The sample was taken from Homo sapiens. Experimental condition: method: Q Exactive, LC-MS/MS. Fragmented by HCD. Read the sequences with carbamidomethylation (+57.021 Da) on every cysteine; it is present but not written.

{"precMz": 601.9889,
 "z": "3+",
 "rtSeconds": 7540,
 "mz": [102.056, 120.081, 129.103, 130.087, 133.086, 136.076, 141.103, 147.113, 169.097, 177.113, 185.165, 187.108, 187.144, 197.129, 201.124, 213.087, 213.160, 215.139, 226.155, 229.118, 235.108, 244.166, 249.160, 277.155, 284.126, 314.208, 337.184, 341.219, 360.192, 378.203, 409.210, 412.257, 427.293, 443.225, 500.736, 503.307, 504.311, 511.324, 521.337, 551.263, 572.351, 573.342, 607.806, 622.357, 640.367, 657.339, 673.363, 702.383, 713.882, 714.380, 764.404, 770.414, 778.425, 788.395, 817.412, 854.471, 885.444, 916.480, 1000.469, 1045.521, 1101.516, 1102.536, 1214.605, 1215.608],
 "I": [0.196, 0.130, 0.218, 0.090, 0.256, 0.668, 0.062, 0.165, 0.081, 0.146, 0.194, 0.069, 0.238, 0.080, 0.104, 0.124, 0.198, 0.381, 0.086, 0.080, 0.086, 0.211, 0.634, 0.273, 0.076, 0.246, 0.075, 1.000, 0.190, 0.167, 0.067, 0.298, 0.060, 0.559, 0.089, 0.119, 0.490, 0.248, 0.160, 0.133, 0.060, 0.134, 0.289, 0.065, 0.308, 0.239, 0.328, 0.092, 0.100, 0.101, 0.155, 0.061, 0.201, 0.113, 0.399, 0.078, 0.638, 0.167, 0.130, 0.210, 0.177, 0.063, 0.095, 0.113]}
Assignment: LYTLVLTDPDAPSRKD
Probability: 99%
Other candidates: -
Modifications: none
Chemical formula: C80H130N20O27
Precursor error: +1.9 ppm
Explained intensity: 44%
Cleavages seen: 9 of 15
From protein: Phosphatidylethanolamine-binding protein 1 (PEBP1, P30086)
Position in protein: 63-78
Species: Homo sapiens
Assignments: 136.076: Y immonium | 249.160: a2 | 277.155: b2 | 284.126: internal-PDA | 314.208: internal-TLV | 337.184: y6(2+) | 360.192: b3-H2O | 378.203: b3 | 427.293: internal-TLVL | 443.225: y8(2+) | 500.736: y9(2+) | 551.263: y10(2+) | 572.351: b5-H2O | 607.806: y11(2+) | 657.339: y12(2+) | 673.363: y6 | 713.882: y13(2+) | 714.380: y13(2+)+i | 764.404: y14(2+) | 788.395: y7 | 885.444: y8 | 1000.469: y9 | 1101.516: y10 | 1214.605: y11 | 1215.608: y11+i